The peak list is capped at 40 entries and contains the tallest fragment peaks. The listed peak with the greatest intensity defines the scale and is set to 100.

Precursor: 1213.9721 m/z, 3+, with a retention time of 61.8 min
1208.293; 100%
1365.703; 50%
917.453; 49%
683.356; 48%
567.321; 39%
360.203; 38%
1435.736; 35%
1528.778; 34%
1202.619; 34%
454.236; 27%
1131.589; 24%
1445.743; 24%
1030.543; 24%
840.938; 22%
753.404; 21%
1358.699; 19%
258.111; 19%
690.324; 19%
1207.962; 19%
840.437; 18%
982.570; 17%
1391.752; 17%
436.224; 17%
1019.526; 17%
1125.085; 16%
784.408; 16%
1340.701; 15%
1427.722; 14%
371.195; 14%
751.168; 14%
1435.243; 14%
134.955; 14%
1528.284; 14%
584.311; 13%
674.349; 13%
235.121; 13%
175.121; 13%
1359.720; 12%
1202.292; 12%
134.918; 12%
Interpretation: EQLTIWHEQLINIINDVNTPHTLGGITNDANR - very likely
Backbone bonds with an ion: 14 of 31; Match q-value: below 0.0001; Protein: Uncharacterized protein (C122C_0434, A0A9Q3SYM5); Residues: 5-36; Stretches of unproven order: E1-Q2, T4-I5, H7-I11, I13-D16, V17-T19, P20-H21, G24-I26, T27-D29, A30-N31
Assignments:
1208.293; 100% = p-NH3^3
1365.703; 50% = y13
917.453; 49% = y9
683.356; 48% = y13^2
567.321; 39% = b5-H2O
360.203; 38% = y3
1435.736; 35% = y26^2 13C
1528.778; 34% = y27^2 13C
1202.619; 34% = ?
454.236; 27% = b4-H2O
1131.589; 24% = y11
1445.743; 24% = ?
1030.543; 24% = y10
840.938; 22% = y16^2 13C
753.404; 21% = b12^2
1358.699; 19% = ?
258.111; 19% = b2
690.324; 19% = y6
1207.962; 19% = p-H2O^3
840.437; 18% = y16^2
982.570; 17% = ?
1391.752; 17% = b11
436.224; 17% = ?
1019.526; 17% = ?
1125.085; 16% = y21^2
784.408; 16% = ?
1340.701; 15% = ?
1427.722; 14% = ?
371.195; 14% = b3
751.168; 14% = ?
1435.243; 14% = y26^2
134.955; 14% = ?
1528.284; 14% = y27^2
584.311; 13% = ?
674.349; 13% = y13-H2O^2
235.121; 13% = int(PH)
175.121; 13% = y1
1359.720; 12% = ?
1202.292; 12% = ?
134.918; 12% = ?

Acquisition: Sample details: material: bacterial cells; medium: meat simulation medium; time: exponential growth phase. The digesting enzyme was trypsin. How were the spectra acquired? On Q Exactive HF-X, using HCD.